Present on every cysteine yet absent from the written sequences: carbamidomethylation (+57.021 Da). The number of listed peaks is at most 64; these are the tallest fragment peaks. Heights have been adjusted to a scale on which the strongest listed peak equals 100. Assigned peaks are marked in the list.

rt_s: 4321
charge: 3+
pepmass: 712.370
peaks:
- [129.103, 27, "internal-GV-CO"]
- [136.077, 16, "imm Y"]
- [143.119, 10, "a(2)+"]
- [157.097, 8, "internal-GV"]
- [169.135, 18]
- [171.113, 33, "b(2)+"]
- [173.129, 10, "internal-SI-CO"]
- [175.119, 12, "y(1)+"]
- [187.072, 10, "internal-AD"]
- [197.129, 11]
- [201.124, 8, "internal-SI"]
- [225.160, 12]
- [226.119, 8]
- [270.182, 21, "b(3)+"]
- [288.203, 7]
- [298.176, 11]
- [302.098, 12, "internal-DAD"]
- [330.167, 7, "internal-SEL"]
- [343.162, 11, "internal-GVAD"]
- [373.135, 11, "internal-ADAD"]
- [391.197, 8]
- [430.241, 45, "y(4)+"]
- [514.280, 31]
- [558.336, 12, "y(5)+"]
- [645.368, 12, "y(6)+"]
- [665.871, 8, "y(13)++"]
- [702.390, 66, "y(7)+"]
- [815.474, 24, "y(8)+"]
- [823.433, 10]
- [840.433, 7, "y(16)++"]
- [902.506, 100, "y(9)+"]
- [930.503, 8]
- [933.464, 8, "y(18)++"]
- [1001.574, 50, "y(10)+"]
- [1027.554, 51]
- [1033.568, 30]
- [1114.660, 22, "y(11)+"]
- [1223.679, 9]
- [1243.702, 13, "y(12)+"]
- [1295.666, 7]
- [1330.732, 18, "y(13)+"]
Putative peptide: IGVADADYSELVSIGSKPSAR
Match confidence: 99%
PTMs: none | Calculated monoisotopic mass: 2134.0906 Da | Explained intensity: 73% | Backbone bonds with an ion: 14 of 20 | Neutral mass: 2134.088 Da

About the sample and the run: Species of origin: Homo sapiens. Conditions of this sample: clinical group: histologically normal; time: fetal; material: liver; extract: basic reversed-phase peptide fractionation; method: basic reversed-phase fractionation, LTQ Orbitrap Elite; fraction: 22. Frag. method: HCD.